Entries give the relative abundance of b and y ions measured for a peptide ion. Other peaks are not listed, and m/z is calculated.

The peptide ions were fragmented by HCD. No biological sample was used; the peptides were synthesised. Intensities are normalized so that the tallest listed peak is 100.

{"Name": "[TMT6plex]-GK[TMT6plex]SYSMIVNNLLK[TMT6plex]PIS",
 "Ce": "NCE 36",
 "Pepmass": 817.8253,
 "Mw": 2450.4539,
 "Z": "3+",
 "mz_values": [219.134,316.187,322.728,366.244,447.776,491.292,556.812,613.354,644.450,662.889,673.445,719.910,731.482,776.932,786.529,833.474,890.016,894.545,899.613,981.577,1013.656,1068.645,1112.617,1127.699,1225.702,1226.767,1324.770],
 "intensity_values": [2,14,2,2,6,28,100,94,2,53,34,52,1,53,24,22,8,3,6,5,5,7,8,7,6,6,4],
 "annotation": ["y(2)","y(3)","b(2)^2","b(3)^2","b(4)^2","b(5)^2","b(6)^2","b(7)^2","b(2)","b(8)^2","y(4)","b(9)^2","b(3)","b(10)^2","y(5)","b(11)^2","b(12)^2","b(4)","y(6)","b(5)","y(7)","b(13)^2","b(6)","y(8)","b(7)","y(9)","b(8)"]}

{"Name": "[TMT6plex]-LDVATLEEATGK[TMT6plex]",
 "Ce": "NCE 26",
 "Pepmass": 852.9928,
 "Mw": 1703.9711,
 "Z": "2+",
 "mz_values": [343.254,376.276,433.297,458.281,534.345,557.350,605.382,628.387,729.434,734.425,842.518,863.467,971.561,976.551,1077.599,1100.604,1148.636,1171.641,1247.704,1272.688,1329.710,1362.731],
 "intensity_values": [36,16,33,100,28,45,39,40,24,31,19,28,19,15,20,15,23,9,29,8,3,15],
 "annotation": ["b(1)","y(1)","y(2)","b(2)","y(3)","b(3)","y(4)","b(4)","b(5)","y(5)","b(6)","y(6)","b(7)","y(7)","y(8)","b(8)","y(9)","b(9)","y(10)","b(10)","b(11)","y(11)"]}

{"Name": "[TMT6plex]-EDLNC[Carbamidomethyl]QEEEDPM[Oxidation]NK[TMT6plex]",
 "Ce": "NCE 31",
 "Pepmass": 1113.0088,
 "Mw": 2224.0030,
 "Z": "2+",
 "mz_values": [359.213,376.276,474.240,490.319,587.324,701.367,734.407,849.434,861.397,989.456,1107.519,1118.499,1247.541,1376.584,1491.611,1751.778],
 "intensity_values": [6,8,24,6,8,12,84,3,3,7,3,9,6,10,100,3],
 "annotation": ["b(1)","y(1)","b(2)","y(2)","b(3)","b(4)","y(4)","y(5)","b(5)","b(6)","y(7)","b(7)","b(8)","b(9)","b(10)","y(12)"]}

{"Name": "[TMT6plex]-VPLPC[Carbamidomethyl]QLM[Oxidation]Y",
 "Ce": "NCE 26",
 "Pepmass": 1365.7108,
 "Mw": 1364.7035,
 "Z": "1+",
 "mz_values": [329.239,426.291,539.375,570.259,796.459,827.343,924.517,940.427,1037.479,1184.637],
 "intensity_values": [25,2,42,2,7,80,16,3,100,17],
 "annotation": ["b(1)","b(2)","b(3)","y(4)","b(5)","y(6)","b(6)","y(7)","y(8)","b(8)"]}

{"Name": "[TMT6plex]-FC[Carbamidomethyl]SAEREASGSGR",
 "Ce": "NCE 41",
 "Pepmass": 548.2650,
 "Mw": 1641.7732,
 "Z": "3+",
 "mz_values": [175.119,232.140,319.172,376.194,377.239,410.207,463.226,490.745,510.247,534.263,537.269,553.763,590.785,624.301,633.778,662.811,663.306,695.338,706.327,734.838,824.381],
 "intensity_values": [100,11,8,29,19,34,54,12,6,67,29,13,11,52,20,20,66,45,15,25,34],
 "annotation": ["y(1)","y(2)","y(3)","y(4)","b(1)","y(8)^2","y(5)","b(6)^2","y(10)^2","y(6)","b(2)","y(11)^2","b(8)^2","b(3)","y(12)^2","b(10)^2","y(7)","b(4)","b(11)^2","b(12)^2","b(5)"]}

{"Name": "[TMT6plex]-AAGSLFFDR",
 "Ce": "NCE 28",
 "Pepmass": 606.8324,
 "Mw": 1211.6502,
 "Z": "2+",
 "mz_values": [175.119,290.146,301.207,372.244,429.266,437.214,516.298,584.283,629.382,776.450,784.399,841.420,912.457,923.519,1038.546],
 "intensity_values": [100,2,20,11,4,2,9,2,26,25,3,7,13,7,37],
 "annotation": ["y(1)","y(2)","b(1)","b(2)","b(3)","y(3)","b(4)","y(4)","b(5)","b(6)","y(6)","y(7)","y(8)","b(7)","b(8)"]}

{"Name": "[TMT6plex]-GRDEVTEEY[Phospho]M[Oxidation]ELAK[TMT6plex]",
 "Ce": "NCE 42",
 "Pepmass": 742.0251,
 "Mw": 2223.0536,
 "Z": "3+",
 "mz_values": [222.150,279.664,287.192,344.185,376.276,393.719,443.293,444.243,447.313,508.764,558.320,560.397,573.285,687.362,689.440,694.800,768.318,786.431,887.478,1016.521,1145.564],
 "intensity_values": [9,37,3,46,71,10,6,15,100,37,15,43,63,12,26,23,3,7,3,6,8],
 "annotation": ["b(2)^2","b(3)^2","b(1)","b(4)^2","y(1)","b(5)^2","b(2)","b(6)^2","y(2)","b(7)^2","b(3)","y(3)","b(8)^2","b(4)","y(4)","b(9)^2","b(10)^2","b(5)","b(6)","b(7)","b(8)"]}

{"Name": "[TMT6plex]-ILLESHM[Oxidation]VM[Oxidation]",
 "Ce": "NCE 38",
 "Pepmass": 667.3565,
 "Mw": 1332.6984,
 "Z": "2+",
 "mz_values": [166.053,265.122,275.112,343.254,412.157,456.338,461.782,535.299,549.216,569.422,584.833,636.248,698.465,785.497,922.556],
 "intensity_values": [25,16,2,19,7,20,100,58,2,18,9,2,51,84,12],
 "annotation": ["y(1)","y(2)","y(4)^2","b(1)","y(3)","b(2)","b(6)^2","b(7)^2","y(4)","b(3)","b(8)^2","y(5)","b(4)","b(5)","b(6)"]}

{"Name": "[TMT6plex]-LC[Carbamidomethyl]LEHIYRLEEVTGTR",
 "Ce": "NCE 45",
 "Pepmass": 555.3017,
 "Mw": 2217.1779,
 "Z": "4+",
 "mz_values": [175.119,276.167,333.188,343.254,396.198,434.236,441.739,498.281,503.285,530.791,533.304,612.323,616.369,657.863,662.347,668.865,737.394,745.412,778.926,791.389,801.915,843.448,882.471,904.473],
 "intensity_values": [46,3,13,64,4,24,18,4,100,2,17,23,31,3,14,25,12,50,3,12,5,6,8,20],
 "annotation": ["y(1)","y(2)","y(3)","b(1)","y(7)^2","y(4)","b(5)^2","b(6)^2","b(2)","y(9)^2","y(5)","y(10)^2","b(3)","b(8)^2","y(6)","y(11)^2","y(12)^2","b(4)","b(10)^2","y(7)","y(13)^2","b(11)^2","b(5)","y(8)"]}

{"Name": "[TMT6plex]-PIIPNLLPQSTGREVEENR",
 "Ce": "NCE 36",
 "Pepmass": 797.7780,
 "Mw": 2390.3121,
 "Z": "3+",
 "mz_values": [175.119,289.162,327.223,418.204,440.307,494.744,547.247,553.391,588.784,646.315,701.339,757.882,764.487,775.358,808.988,814.424,871.445,873.509,877.571,919.971,923.043,976.513,987.565,990.655,1033.055,1052.086,1109.107,1176.560,1304.619,1401.672,1838.936],
 "intensity_values": [26,56,2,18,59,2,4,90,2,8,16,4,45,6,3,4,5,4,31,100,1,21,12,21,10,21,25,1,1,8,2],
 "annotation": ["y(1)","y(2)","b(1)","y(3)","b(2)","y(8)^2","y(4)","b(3)","y(10)^2","y(5)","y(12)^2","y(13)^2","b(5)","y(6)","b(13)^2","y(14)^2","y(15)^2","b(14)^2","b(6)","y(16)^2","b(15)^2","y(17)^2","b(16)^2","b(7)","y(18)^2","b(17)^2","b(18)^2","y(10)","y(11)","y(12)","y(16)"]}

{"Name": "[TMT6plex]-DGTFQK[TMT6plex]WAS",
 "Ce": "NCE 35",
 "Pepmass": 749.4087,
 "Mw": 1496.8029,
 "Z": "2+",
 "mz_values": [345.197,402.219,503.266,568.329,650.335,661.369,696.887,720.424,778.393,848.483,995.551,1153.620],
 "intensity_values": [88,16,25,100,26,89,61,30,32,17,13,30],
 "annotation": ["b(1)","b(2)","b(3)","b(6)^2","b(4)","b(7)^2","b(8)^2","y(4)","b(5)","y(5)","y(6)","y(8)"]}

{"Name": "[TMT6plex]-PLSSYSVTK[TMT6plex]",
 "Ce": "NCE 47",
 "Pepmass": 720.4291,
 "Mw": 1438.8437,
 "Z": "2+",
 "mz_values": [327.223,376.276,440.307,477.323,527.339,576.392,614.371,663.424,777.434,826.487,864.466,913.519,963.535,1000.551,1064.583,1113.635],
 "intensity_values": [20,100,83,75,66,21,49,25,26,9,31,7,3,8,2,2],
 "annotation": ["b(1)","y(1)","b(2)","y(2)","b(3)","y(3)","b(4)","y(4)","b(5)","y(5)","b(6)","y(6)","b(7)","y(7)","b(8)","y(8)"]}